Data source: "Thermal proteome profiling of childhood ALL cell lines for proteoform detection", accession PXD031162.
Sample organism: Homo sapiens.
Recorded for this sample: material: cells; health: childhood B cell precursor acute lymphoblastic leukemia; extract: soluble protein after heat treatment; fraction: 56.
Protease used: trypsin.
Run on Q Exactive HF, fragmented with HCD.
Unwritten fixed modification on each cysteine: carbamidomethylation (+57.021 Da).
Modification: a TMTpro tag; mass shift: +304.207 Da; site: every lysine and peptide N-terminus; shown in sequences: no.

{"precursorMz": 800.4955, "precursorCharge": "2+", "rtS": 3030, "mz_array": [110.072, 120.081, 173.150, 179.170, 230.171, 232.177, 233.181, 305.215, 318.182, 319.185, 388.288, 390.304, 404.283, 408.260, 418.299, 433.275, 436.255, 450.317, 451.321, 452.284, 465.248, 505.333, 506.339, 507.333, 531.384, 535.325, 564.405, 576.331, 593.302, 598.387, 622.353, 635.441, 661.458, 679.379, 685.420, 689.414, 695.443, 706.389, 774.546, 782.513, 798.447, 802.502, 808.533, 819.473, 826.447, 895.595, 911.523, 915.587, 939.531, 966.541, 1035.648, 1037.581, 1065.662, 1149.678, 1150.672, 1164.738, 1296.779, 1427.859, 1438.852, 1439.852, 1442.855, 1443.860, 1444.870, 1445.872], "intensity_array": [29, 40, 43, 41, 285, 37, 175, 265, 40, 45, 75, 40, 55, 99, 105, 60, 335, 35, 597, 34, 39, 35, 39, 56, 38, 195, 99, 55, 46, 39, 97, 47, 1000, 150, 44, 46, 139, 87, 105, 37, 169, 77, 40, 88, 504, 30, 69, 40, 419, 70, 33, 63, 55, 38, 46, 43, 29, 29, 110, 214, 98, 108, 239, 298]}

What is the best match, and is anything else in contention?
1) MVSGFIPLK, probability 0.99

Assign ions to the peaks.
120.081 = immonium F; 305.215 = whole tag; 318.182 = int GFI; 408.260 = a1; 436.255 = b1; 451.321 = y1; 507.333 = a2; 535.325 = b2; 564.405 = y2; 622.353 = b3; 661.458 = y3; 679.379 = b4; 774.546 = y4; 798.447 = a5; 826.447 = b5; 939.531 = b6; 1065.662 = y7; 1149.678 = b8; 1150.672 = b8 iso1; 1164.738 = y8

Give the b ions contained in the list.
b1, b2, b3, b4, b5, b6 and b8.

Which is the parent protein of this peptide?
Pregnancy zone protein (PZP, P20742), residues 1391 to 1399; it is shared, with other genes numbering 2.